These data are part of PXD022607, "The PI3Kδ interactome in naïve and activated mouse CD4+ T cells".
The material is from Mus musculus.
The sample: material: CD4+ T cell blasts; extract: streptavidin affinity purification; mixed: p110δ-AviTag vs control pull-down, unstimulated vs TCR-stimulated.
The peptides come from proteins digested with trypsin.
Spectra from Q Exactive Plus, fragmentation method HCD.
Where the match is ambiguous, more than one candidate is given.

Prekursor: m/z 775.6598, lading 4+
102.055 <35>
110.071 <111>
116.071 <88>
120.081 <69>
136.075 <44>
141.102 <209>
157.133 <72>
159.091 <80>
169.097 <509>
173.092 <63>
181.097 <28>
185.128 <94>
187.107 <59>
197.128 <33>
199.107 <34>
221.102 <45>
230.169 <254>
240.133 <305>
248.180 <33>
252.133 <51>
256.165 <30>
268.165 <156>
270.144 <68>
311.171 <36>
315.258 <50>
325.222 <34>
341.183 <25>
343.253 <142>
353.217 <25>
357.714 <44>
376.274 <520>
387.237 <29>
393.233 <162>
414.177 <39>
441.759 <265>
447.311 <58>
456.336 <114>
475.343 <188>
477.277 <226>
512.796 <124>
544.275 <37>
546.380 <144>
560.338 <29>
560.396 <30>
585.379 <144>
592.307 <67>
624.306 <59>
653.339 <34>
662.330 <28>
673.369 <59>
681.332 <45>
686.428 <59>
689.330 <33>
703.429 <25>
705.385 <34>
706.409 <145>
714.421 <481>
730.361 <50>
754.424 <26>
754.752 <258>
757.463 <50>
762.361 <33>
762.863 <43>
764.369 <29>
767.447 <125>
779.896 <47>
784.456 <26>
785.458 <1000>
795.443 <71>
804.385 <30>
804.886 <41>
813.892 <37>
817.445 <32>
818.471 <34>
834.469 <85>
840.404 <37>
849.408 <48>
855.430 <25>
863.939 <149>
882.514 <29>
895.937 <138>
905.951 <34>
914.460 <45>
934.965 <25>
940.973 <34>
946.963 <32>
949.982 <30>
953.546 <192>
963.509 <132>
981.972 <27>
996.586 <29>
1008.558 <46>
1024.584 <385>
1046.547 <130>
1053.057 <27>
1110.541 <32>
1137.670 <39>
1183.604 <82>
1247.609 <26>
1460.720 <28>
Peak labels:
ion	m/z
immonium E	102.055
immonium H	110.071
immonium F	120.081
internal AP-28	141.102
internal AI-28	157.133
internal AP	169.097
internal AT	173.092
internal TP-18	181.097
internal AI	185.128
internal TP	199.107
intact tag	230.169
internal APA	240.133
internal ATP-18	252.133
internal AAI	256.165
internal PAV	268.165
internal ATP	270.144
internal APAA	311.171
a1	315.258
internal ATPA	341.183
b1	343.253
internal PAAI	353.217
y1	376.274
internal FEH	414.177
b2	456.336
y2	475.343
internal PAVFE	544.275
y3	546.380
b3	585.379
y8-64^2	592.307
y8^2	624.306
internal PAVFEH	681.332
a4	686.428
y4	706.409
b4	714.421
y10-64^2	730.361
a5	757.463
y10^2	762.361
y10^2 13C	762.863
b5-18	767.447
b5	785.458
y5-17	817.445
y5	834.469
y13-64^2	863.939
b6	882.514
y13^2	895.937
y15-64^2	949.982
b7	953.546
y6	963.509
y15^2	981.972
a8	996.586
b8	1024.584
y7-64	1046.547
y7	1110.541
b9	1137.670
y8-64	1183.604
y8	1247.609
Putative IDs:
1) (tmt)-IIEEAPAAIATPAVFEHM(ox)EQC(cam)AVK(tmt)	99%
Modifications: a TMT 6/10/11-plex tag on the N-terminus, oxidation on M18, carbamidomethylation on C21 and a TMT 6/10/11-plex tag on K24 | Chemical formula: C132[13C]8H225N31[15N]2O41S2 | Monoisotopic mass: 3098.6186 Da | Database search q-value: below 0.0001 | From protein: Acetyl-CoA carboxylase 1 (Acaca, Q5SWU9) | Residues: 386-409 | Organism: Mus musculus | Observed mass: 3098.610 Da